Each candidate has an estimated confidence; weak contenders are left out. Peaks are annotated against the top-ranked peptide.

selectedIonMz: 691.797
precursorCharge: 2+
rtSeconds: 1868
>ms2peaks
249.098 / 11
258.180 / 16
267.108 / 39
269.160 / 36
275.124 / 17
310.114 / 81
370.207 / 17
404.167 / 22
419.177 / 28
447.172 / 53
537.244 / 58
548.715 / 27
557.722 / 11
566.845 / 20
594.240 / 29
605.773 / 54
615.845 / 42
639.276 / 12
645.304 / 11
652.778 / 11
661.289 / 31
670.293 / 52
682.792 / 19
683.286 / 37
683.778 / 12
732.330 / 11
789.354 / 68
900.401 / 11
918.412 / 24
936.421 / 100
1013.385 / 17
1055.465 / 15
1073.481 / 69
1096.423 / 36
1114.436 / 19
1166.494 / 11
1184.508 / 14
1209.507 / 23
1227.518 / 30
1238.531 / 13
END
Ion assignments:
ion	m/z
y2	269.160
y3	370.207
y6	645.304
y7	732.330
y8	789.354
y9	936.421
y10	1073.481
y10²⁺	537.244
y11²⁺	605.773
b2	310.114
b3	447.172
b4	594.240
b9	1013.385
b10	1114.436
b10²⁺	557.722
b11	1227.518
y9-H2O	918.412
y10-H2O	1055.465
b10-H2O	1096.423
b10-H2O²⁺	548.715
b11-H2O	1209.507
a3	419.177
parent-H2O²⁺	682.792
parent-NH3²⁺	683.286
HH internal	275.124
Top candidate: (+43.01)-EHHFGSSGMTLH
Chance of being right: 99%
Other possibilities: n/a
Formula: C58H83N19O19S
From protein: Thyroid hormone receptor-associated protein 3 (THRAP3, Q9Y2W1)
Protein positions: 640-651
Organism: Homo sapiens
Precursor neutral mass: 1381.579 Da

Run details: The sample analysed here came from Homo sapiens. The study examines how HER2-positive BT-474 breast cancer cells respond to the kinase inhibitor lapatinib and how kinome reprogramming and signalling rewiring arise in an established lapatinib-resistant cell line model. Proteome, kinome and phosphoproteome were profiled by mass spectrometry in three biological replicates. Recorded for this sample: strain: BT-474; material: cultured breast cancer cells; extract: full proteome, hydrophilic strong anion exchange fractionation; fraction: 14. Fragmented using HCD.